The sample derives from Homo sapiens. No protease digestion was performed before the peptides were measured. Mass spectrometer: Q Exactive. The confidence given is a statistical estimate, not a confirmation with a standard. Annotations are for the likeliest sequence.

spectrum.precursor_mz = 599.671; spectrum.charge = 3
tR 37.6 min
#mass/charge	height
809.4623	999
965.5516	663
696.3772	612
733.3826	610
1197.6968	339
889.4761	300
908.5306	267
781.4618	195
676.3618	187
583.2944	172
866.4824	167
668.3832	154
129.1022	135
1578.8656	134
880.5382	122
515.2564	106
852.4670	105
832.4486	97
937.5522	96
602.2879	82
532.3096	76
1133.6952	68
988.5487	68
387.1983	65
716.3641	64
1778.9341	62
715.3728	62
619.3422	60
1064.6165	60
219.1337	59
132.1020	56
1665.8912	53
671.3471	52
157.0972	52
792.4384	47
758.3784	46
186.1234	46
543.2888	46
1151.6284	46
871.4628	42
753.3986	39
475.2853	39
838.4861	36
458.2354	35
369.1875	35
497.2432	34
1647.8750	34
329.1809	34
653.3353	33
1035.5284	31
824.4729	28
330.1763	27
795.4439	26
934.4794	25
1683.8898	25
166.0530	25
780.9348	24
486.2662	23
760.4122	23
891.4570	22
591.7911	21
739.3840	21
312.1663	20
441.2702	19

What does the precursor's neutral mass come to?
First m/z − 1.00728, then × 3: 1795.991 Da.

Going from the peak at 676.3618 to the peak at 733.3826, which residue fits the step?
Taking the difference yields 57.0208, in agreement with glycine (G), residue mass 57.0215.

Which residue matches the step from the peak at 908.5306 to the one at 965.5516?
A difference of 57.0210 is observed; it matches glycine (G), residue mass 57.0215.

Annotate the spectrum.
132.1020 [y1+], 219.1337 [y2+], 475.2853 [y4+], 532.3096 [y5+], 619.3422 [y6+], 676.3618 [y7+], 733.3826 [y8+], 832.4486 [y9+], 889.4761 [y10+], 988.5487 [y11+], 583.2944 [b6+], 696.3772 [b7+], 809.4623 [b8+], 908.5306 [b9+], 965.5516 [b10+], 1064.6165 [b11+], 1578.8656 [b17+], 1665.8912 [b18+], 329.1809 [y3-H2O+], 715.3728 [y8-H2O+], 716.3641 [y8-NH3+], 871.4628 [y10-H2O+], 486.2662 [y11-NH3++], 1197.6968 [y13-NH3+], 792.4384 [b8-NH3+], 780.9348 [b17-H2O++], 1647.8750 [b18-H2O+], 157.0972 [a2+], 668.3832 [a7+], 781.4618 [a8+], 880.5382 [a9+], 937.5522 [a10+], 186.1234 [int. GK], 330.1763 [int. GSGK]

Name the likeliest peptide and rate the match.
SPRGNALLVGVGGSGKQSL
Posterior probability: 0.99